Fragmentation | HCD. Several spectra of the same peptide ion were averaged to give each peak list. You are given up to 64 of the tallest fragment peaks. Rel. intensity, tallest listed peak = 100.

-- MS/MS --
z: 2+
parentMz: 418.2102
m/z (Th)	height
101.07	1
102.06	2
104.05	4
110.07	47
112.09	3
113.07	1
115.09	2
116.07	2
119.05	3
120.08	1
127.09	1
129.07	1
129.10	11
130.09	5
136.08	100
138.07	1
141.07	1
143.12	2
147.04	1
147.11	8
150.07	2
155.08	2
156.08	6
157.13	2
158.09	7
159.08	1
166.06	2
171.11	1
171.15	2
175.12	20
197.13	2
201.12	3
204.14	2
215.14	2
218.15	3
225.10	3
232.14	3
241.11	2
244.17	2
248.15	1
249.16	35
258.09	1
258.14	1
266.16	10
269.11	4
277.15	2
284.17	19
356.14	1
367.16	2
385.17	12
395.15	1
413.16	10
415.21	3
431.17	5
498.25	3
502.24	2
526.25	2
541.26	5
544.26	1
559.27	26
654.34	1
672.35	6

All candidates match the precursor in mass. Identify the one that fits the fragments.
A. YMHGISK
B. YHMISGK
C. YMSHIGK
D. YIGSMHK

D
A count of matched b and y ions gives 2 for A, 3 for B, 3 for C and 7 for D.

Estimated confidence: secure
Ion assignments: imm Y = 136.08 | imm H = 110.07 | a2 = 249.16 | y5 = 559.27 | y2 = 284.17 | y1-18 = 129.10 | y2-18 = 266.16 | int(GSMH) = 413.16 | y1 = 147.11 | y6 = 672.35 | y1-17 = 130.09 | y5-18 = 541.26 | imm M = 104.05 | int(MH) = 269.11 | y3 = 415.21 | int(MH-28) = 241.11 | y4 = 502.24 | b2 = 277.15 | int(IG-28) = 143.12 | int(IG) = 171.11 | int(SMH) = 356.14 | int(IGS) = 258.14 | y6-18 = 654.34